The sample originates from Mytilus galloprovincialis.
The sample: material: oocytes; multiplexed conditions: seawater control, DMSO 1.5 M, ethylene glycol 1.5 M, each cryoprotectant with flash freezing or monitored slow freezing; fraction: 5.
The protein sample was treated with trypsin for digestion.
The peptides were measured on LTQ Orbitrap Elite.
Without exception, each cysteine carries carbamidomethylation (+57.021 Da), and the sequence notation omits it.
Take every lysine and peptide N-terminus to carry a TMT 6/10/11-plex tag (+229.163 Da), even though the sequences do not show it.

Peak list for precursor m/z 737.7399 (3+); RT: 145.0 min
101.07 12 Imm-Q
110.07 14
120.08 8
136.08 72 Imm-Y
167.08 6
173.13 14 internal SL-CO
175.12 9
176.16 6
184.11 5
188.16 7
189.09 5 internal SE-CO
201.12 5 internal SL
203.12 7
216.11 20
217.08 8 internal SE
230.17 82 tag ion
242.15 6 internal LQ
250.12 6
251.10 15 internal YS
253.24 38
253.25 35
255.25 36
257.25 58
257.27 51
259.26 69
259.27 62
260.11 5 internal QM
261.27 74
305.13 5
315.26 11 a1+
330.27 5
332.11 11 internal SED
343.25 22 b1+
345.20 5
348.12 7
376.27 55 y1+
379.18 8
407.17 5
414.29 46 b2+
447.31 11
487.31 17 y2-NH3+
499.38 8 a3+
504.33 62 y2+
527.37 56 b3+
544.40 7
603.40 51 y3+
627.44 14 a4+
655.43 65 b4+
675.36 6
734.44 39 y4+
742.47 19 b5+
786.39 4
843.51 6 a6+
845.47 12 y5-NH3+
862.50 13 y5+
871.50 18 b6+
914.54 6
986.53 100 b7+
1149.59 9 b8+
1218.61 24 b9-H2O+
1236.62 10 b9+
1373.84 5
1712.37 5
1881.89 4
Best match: LALQSEDYSLQMVQK (confident)
PTMs: only the fixed ones
Intensity explained: 60%
Bonds covered: 14 of 14
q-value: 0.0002
Protein's organism: Mytilus galloprovincialis
Order not shown by the fragments: none